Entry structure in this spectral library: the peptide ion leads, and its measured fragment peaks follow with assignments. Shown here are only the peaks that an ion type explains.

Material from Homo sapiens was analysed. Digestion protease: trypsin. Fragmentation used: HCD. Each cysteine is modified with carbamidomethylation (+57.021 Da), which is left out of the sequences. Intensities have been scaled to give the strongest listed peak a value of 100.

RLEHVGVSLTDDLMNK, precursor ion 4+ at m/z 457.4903
104.053(13) <imm M>
110.072(11) <imm H>
129.102(45) <y1-H2O>
130.086(10) <y1-NH3>
147.113(23) <y1>
173.128(22) <int. SL-CO>
201.123(17) <int. SL>
217.081(7) <int. TD>
229.118(8) <int. DL>
231.061(5) <int. DD>
244.129(17) <y2-NH3>
261.156(32) <y2>
268.650(12) <b4++>
318.185(10) <b5++>
332.110(7) <int. TDD>
344.145(9) <int. DDL>
346.695(37) <b6++>
392.196(37) <y3>
396.229(35) <b7++>
399.235(8) <b3>
430.740(100) <b8-H2O++>
439.745(63) <b8++>
487.282(14) <b9-H2O++>
496.285(6) <b9++>
505.280(16) <y4>
536.293(35) <b4>
537.805(12) <b10-H2O++>
604.322(4) <b11++>
620.305(18) <y5>
635.361(14) <b5>
652.834(11) <b12-H2O++>
661.841(11) <b12++>
692.384(9) <b6>
735.332(20) <y6>
763.452(5) <a7>
791.453(9) <b7>
836.375(5) <y7>
860.475(11) <b8-H2O>
ID confidence: very high

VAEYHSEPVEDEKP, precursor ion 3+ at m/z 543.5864
102.055(51) <imm E>
110.072(28) <imm H>
116.071(91) <y1>
136.076(35) <imm Y>
143.118(100) <a2>
171.113(59) <b2>
244.165(32) <y2>
373.209(54) <y3>
441.199(18) <int. PVED>
457.208(23) <b8++>
570.239(21) <int. PVEDE>
583.775(21) <y10++>
765.336(49) <y13++>
813.398(23) <y7>
816.347(32) <b7>
913.399(18) <b8>
ID confidence: very high

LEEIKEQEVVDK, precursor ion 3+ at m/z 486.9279
101.071(10) <imm Q>
102.055(19) <imm E>
129.102(100) <y1-H2O>
130.086(24) <y1-NH3>
147.113(42) <y1>
215.139(97) <a2>
241.081(7) <int. EE-H2O>
242.186(6) <int. IK>
243.133(33) <b2>
244.129(8) <y2-H2O>
259.092(15) <int. EE>
262.139(41) <y2>
361.208(21) <y3>
372.174(10) <b3>
460.276(13) <y4>
479.245(6) <y8-NH3++>
544.303(17) <y9++>
589.317(8) <y5>
599.819(43) <y10-H2O++>
608.826(20) <y10++>
664.340(26) <y11-H2O++>
673.347(35) <y11++>
717.377(10) <y6>
828.411(9) <y7-H2O>
846.417(35) <y7>
974.515(21) <y8>
ID confidence: very high

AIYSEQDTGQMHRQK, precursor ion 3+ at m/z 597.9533
101.071(5) <imm Q>
102.055(4) <imm E>
110.072(6) <imm H>
129.102(12) <y1-H2O>
130.086(5) <y1-NH3>
136.076(61) <imm Y>
147.113(11) <y1>
157.133(96) <a2>
185.128(31) <b2>
217.081(4) <int. SE>
223.108(10) <int. YS-CO>
244.092(3) <int. QD>
251.103(6) <int. YS>
258.145(5) <y2-NH3>
275.171(5) <y2>
345.139(4) <int. SEQ>
431.272(10) <y3>
493.253(21) <y8++>
550.764(10) <y9++>
568.329(9) <y4>
592.284(4) <prec-NH3+++>
605.791(6) <y10-H2O++>
606.286(14) <y10-NH3++>
614.800(13) <y10++>
670.310(11) <y11-H2O++>
679.318(22) <y11++>
699.365(7) <y5>
713.819(9) <y12-H2O++>
714.319(12) <y12-NH3++>
722.832(62) <y12++>
795.362(12) <y13-H2O++>
795.855(20) <y13-NH3++>
804.364(100) <y13++>
884.439(8) <y7>
985.503(19) <y8>
1100.512(7) <y9>
1228.583(4) <y10>
ID confidence: very high

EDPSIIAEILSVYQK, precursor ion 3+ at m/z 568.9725
102.055(22) <a1>
129.102(9) <y1-H2O>
130.086(7) <y1-NH3>
136.076(21) <imm Y>
147.113(14) <y1>
157.097(5) <int. PS-CO>
159.113(7) <int. SV-CO>
167.081(9) <int. PS-H2O>
173.092(6) <int. AE-CO>
185.092(12) <int. PS>
185.128(6) <int. IA>
187.108(5) <int. SV>
199.180(11) <int. II-CO>
201.087(20) <int. AE>
201.123(7) <int. SI>
217.082(8) <a2>
227.066(12) <b2-H2O>
227.175(7) <int. II>
245.077(10) <b2>
257.160(12) <y2-H2O>
258.144(19) <y2-NH3>
275.171(22) <y2>
280.165(18) <int. PSI-H2O>
292.129(27) <int. YQ>
298.176(19) <int. PSI>
314.170(13) <int. IAE>
350.170(6) <int. SVY>
369.214(6) <y6++>
411.150(19) <b4-H2O>
411.261(13) <int. PSII>
427.256(5) <int. IIAE>
438.234(49) <y3>
478.229(15) <int. SVYQ>
524.235(31) <b5-H2O>
537.302(23) <y4>
542.244(18) <b5>
611.340(19) <int. PSIIAE>
624.335(100) <y5>
637.319(16) <b6-H2O>
655.330(22) <b6>
708.354(10) <b7-H2O>
726.365(18) <b7>
737.418(73) <y6>
837.395(10) <b8-H2O>
850.502(22) <y7>
855.407(29) <b8>
968.492(7) <b9>
979.544(12) <y8>
1050.582(11) <y9>
ID confidence: very high